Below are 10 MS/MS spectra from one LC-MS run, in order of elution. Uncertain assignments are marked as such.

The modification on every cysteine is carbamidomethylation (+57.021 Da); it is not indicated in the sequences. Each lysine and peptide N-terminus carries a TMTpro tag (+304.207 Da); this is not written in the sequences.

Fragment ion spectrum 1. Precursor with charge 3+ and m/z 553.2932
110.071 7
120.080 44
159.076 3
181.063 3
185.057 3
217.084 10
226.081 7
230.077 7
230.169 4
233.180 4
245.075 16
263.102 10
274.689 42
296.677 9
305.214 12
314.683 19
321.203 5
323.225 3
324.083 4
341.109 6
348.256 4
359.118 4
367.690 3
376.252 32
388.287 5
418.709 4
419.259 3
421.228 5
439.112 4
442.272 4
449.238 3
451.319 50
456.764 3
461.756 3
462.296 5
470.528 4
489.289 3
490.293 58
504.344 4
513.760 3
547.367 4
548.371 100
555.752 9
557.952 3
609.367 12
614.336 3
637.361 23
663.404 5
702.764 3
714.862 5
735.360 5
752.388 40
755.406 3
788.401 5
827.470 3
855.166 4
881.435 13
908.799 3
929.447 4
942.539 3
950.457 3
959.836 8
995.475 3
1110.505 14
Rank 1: ANFDENDPK, probability 99%
Molecular formula: C60[13C]14H114N14[15N]4O24; Explained intensity: 72%; Species: Homo sapiens; Precursor neutral mass: 1656.858 Da; Peptide ends: one end was not made by the enzyme
What each peak is: 120.080 (imm. F), 230.077 (ND internal), 245.075 (DE internal), 263.102 (FD internal), 274.689 (y2 2+), 305.214 (cleaved tag), 341.109 (DEN-H2O internal), 348.256 (a1), 359.118 (DEN internal), 376.252 (b1), 451.319 (y1), 462.296 (a2), 490.293 (b2), 548.371 (y2), 609.367 (a3), 637.361 (b3), 663.404 (y3), 735.360 (b4-NH3), 752.388 (b4), 881.435 (b5), 995.475 (b6), 1110.505 (b7)

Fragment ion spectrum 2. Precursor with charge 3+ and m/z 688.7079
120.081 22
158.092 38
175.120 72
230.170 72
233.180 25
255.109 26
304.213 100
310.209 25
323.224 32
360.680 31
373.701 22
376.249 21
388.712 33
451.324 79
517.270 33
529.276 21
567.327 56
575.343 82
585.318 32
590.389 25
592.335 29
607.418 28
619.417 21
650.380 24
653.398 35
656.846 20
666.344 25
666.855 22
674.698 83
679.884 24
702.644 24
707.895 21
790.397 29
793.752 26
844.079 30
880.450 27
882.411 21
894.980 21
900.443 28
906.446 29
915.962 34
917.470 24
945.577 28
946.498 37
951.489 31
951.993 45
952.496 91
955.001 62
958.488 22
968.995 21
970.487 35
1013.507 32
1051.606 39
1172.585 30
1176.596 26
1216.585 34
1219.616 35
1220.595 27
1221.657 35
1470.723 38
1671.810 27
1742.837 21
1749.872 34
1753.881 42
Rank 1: EESSYILESN(deam)RK, probability 60%
Precursor neutral mass: 2063.102 Da
What each peak is: 304.213 (y2 2+), 451.324 (y1), 590.389 (y2-NH3), 607.418 (y2), 707.895 (y9 2+), 882.411 (b5-H2O), 1013.507 (b6), 1051.606 (y6)

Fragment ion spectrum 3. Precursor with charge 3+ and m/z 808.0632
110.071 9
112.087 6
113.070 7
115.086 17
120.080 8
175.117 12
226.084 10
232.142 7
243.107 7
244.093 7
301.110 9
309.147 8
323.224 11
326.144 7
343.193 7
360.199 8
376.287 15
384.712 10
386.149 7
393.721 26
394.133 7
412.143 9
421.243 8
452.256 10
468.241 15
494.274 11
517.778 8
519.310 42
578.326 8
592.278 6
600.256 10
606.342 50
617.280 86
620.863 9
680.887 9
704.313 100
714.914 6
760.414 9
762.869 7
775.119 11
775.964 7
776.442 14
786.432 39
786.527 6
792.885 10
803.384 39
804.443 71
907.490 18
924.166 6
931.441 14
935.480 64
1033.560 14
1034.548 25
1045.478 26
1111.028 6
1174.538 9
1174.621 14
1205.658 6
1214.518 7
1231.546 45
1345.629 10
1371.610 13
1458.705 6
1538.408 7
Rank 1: VDSPTMVRGENQVSPCQGR with an M+1 precursor, probability 80%; or VDSPTMVRGEN(deam)QVSPCQGR, probability 10%
A deamidated peptide is hard to tell from a heavier isotope of the unmodified one.
Species: Homo sapiens; Precursor neutral mass: 2421.168 Da (M+1 peak)
What each peak is (first sequence): 112.087 (imm. R-NH3), 175.117 (y1), 226.084 (EN-H2O internal), 232.142 (y2), 243.107 (NQ internal), 244.093 (EN internal), 309.147 (y5 2+), 360.199 (y3), 376.287 (a1), 386.149 (PCQ internal), 519.310 (b2), 600.256 (y5-NH3), 606.342 (b3), 617.280 (y5), 704.313 (y6), 776.442 (a5), 786.432 (b5-H2O), 803.384 (y7), 804.443 (b5), 907.490 (a6), 931.441 (y8), 935.480 (b6), 1034.548 (b7), 1045.478 (y9), 1174.538 (y10), 1214.518 (y11-NH3), 1231.546 (y11)

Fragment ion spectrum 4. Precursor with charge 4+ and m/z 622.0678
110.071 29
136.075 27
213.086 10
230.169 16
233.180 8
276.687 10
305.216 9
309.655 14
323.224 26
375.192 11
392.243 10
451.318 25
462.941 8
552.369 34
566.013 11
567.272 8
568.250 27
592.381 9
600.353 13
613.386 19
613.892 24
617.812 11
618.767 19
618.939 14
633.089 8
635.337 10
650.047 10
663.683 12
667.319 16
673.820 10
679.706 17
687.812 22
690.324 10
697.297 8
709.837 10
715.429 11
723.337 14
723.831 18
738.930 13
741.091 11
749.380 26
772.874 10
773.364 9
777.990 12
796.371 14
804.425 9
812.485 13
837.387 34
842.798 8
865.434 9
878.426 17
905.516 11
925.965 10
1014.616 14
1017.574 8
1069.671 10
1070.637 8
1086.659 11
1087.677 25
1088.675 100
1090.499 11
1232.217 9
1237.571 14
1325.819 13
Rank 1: SQN(deam)GGEPDFHAVEPYTK, probability 95%
Molecular formula: C98[13C]14H167N23[15N]4O36; Explained intensity: 40%; Species: Homo sapiens; Precursor neutral mass: 2484.242 Da
What each peak is: 110.071 (imm. H), 136.075 (imm. Y), 276.687 (y2 2+), 305.216 (cleaved tag), 392.243 (b1), 451.318 (y1), 552.369 (y2), 568.250 (PDFHA internal), 617.812 (precursor-NH3 4+), 635.337 (b3), 667.319 (PDFHAV internal), 687.812 (b10 2+), 715.429 (y3), 723.337 (b11 2+), 749.380 (b5), 772.874 (b12 2+), 804.425 (y11 2+), 812.485 (y4), 837.387 (b13 2+), 878.426 (b6), 925.965 (y14 2+), 1090.499 (b8), 1237.571 (b9)

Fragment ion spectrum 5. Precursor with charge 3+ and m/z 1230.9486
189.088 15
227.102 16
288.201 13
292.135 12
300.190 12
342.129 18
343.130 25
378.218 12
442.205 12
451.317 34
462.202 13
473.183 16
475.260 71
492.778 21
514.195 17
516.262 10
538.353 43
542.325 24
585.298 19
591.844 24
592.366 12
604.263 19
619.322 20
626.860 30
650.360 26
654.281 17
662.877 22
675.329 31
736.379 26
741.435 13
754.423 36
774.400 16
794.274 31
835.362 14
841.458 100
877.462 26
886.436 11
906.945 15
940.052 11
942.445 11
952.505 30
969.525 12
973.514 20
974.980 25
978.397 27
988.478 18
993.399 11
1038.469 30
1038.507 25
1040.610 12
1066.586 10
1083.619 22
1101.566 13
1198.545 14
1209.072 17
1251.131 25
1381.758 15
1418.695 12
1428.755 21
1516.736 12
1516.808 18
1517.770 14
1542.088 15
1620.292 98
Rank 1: N(deam)HARVTVVCEPEDYVVVSTEMQSSESK with an M+1 precursor, probability 65%
Precursor neutral mass: 3689.824 Da (M+1 peak)
What each peak is: 300.190 (VTV internal), 342.129 (PED internal), 451.317 (y1), 492.778 (b6 2+), 538.353 (y2), 542.325 (b7 2+), 591.844 (b8 2+), 604.263 (PEDYV internal), 650.360 (y3-NH3), 736.379 (b10 2+), 754.423 (y4), 841.458 (y5), 906.945 (b13 2+), 952.505 (y6-NH3), 969.525 (y6), 988.478 (b14 2+), 1066.586 (b7-NH3), 1083.619 (b7), 1516.736 (y11), 1620.292 (b26 2+)

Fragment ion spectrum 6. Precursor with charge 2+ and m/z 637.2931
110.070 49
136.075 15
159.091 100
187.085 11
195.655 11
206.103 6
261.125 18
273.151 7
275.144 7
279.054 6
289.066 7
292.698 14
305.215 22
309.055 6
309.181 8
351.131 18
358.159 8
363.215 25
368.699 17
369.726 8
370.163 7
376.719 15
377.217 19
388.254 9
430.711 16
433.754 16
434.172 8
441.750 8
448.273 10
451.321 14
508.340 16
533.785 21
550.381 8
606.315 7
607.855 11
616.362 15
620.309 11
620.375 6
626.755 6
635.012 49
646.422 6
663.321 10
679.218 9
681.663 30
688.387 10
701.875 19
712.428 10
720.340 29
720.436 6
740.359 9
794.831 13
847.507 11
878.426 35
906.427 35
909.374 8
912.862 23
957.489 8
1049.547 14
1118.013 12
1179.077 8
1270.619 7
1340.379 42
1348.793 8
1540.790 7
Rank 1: EDGGGWWY, probability 40%
Precursor neutral mass: 1272.572 Da
What each peak is: 136.075 (imm. Y), 159.091 (imm. W), 305.215 (cleaved tag), 606.315 (b3), 663.321 (b4), 720.340 (b5), 906.427 (b6)

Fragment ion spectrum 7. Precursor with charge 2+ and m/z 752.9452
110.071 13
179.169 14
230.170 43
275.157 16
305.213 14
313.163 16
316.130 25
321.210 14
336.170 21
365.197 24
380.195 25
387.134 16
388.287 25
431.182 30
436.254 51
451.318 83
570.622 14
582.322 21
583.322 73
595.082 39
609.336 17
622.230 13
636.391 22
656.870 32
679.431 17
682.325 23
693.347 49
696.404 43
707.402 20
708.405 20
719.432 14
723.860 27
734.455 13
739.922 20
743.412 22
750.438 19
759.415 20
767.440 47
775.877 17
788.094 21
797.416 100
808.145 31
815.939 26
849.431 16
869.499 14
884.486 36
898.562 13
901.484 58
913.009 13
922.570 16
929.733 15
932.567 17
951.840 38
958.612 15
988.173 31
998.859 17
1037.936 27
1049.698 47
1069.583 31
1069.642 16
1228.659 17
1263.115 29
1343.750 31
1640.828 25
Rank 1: MFLATWK, probability 95%
Molecular formula: C60[13C]14H115N11[15N]4O15S; Explained intensity: 20%; Species: Homo sapiens; Precursor neutral mass: 1503.876 Da; Peptide ends: one end was not made by the enzyme
What each peak is: 305.213 (cleaved tag), 436.254 (b1), 451.318 (y1), 583.322 (b2), 696.404 (b3), 767.440 (b4), 922.570 (y5), 1069.642 (y6)

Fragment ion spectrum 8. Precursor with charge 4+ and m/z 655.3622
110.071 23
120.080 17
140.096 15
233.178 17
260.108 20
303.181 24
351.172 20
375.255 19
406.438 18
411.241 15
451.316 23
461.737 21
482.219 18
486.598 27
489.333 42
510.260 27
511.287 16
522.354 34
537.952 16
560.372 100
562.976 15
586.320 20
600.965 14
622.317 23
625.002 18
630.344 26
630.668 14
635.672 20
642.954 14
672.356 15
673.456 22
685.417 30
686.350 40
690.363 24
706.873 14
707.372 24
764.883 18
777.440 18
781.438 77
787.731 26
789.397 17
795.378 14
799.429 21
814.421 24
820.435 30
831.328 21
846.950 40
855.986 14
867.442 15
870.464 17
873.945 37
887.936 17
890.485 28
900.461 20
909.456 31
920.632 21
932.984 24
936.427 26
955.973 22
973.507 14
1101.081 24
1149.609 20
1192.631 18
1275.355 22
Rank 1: IAALQAFADQLIAAGHYAK + a calcium ion in place of two protons (+37.947 Da) (site open), probability 90%
Species: Homo sapiens; Precursor neutral mass: 2617.420 Da
What each peak is: 110.071 (imm. H), 120.080 (imm. F), 451.316 (y1), 489.333 (b2), 510.260 (y11 3+), 511.287 (y7 2+), 522.354 (y2), 560.372 (b3), 673.456 (b4), 685.417 (y3), 764.883 (y11 2+), 873.945 (y13 2+), 900.461 (y14-H2O 2+), 909.456 (y14 2+), 973.507 (y15 2+), 1101.081 (y18 2+)

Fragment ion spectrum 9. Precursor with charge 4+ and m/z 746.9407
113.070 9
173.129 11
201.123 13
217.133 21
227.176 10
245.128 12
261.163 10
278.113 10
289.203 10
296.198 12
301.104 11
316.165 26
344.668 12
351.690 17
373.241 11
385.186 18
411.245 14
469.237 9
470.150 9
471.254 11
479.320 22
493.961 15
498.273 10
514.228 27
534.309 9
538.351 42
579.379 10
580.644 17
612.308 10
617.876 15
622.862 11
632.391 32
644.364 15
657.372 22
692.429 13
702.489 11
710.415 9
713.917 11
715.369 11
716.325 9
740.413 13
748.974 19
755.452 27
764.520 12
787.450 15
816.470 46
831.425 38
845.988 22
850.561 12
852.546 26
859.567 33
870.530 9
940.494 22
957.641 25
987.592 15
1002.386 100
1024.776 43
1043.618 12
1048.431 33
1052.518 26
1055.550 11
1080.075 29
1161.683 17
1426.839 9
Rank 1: VDLLLVM(ox)GTSLQVQPFASLISK with an M+1 precursor, probability 55%
Precursor neutral mass: 2983.734 Da (M+1 peak)
What each peak is: 261.163 (y2-NH3 2+), 538.351 (y2), 632.391 (b3), 764.520 (y4), 957.641 (b6), 1161.683 (b8)

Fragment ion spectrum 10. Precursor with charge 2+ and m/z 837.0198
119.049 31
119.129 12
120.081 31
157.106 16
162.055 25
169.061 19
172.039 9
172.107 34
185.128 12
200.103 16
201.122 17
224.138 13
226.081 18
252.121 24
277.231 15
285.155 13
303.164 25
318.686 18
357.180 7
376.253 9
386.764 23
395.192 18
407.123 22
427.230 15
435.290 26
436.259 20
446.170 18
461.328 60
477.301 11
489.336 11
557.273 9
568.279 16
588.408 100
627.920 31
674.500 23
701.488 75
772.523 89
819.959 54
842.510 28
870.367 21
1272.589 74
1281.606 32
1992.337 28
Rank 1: ALVIAPLFGIAQGV, probability 85%
Molecular formula: C74[13C]7H134N16[15N]2O19; Explained intensity: 31%; Species: Homo sapiens; Precursor neutral mass: 1672.025 Da; Peptide ends: one end was not made by the enzyme
What each peak is: 120.081 (imm. F), 285.155 (y3-H2O), 303.164 (y3), 357.180 (y4-NH3), 376.253 (b1), 489.336 (b2), 588.408 (b3), 701.488 (b4), 772.523 (b5)

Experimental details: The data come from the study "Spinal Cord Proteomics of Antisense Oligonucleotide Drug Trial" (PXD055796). Source species: Homo sapiens. Conditions of this sample: run type: fraction series; material: spinal cord tissue; extract: high-pH reversed-phase peptide fraction; fraction: 54. The enzyme used for digestion was trypsin. Precursors were fragmented using HCD; instrument: Orbitrap Astral.